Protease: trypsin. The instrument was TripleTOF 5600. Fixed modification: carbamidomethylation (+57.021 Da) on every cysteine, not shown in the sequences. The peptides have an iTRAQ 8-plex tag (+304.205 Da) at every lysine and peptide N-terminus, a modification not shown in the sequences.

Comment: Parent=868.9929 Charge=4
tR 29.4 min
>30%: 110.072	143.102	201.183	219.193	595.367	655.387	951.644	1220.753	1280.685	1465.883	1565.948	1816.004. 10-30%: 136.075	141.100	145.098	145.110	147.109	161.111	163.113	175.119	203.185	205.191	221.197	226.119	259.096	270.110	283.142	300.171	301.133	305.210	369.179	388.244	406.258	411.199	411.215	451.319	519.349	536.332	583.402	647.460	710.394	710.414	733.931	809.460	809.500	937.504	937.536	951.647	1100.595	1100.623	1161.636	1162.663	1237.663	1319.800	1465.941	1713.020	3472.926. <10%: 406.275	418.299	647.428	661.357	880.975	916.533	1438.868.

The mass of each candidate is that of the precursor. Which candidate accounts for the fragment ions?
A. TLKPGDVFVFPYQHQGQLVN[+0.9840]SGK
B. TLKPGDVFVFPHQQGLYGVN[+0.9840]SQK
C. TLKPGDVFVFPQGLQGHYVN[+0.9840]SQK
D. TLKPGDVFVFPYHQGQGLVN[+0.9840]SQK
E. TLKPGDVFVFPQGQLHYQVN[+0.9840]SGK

E = TLKPGDVFVFPQGQLHYQVN[+0.9840]SGK. b and y ions matched in the spectrum: 13 for A, 12 for B, 11 for C, 10 for D and 16 for E.

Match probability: 99%
Fragment matches:
110.072: immonium H
136.075: immonium Y
270.110: int PGD
283.142: int PQG
369.179: int PGDV
406.258: b1
411.199: int PQGQ
451.319: y1
519.349: b2
595.367: y3
710.394: y4
733.931: b8++
809.460: y5
880.975: y13++
937.536: y6
951.644: b3
1100.595: y7
1220.753: b6
1237.663: y8
1319.800: b7
1565.948: b9
1713.020: b10
3472.926: precursor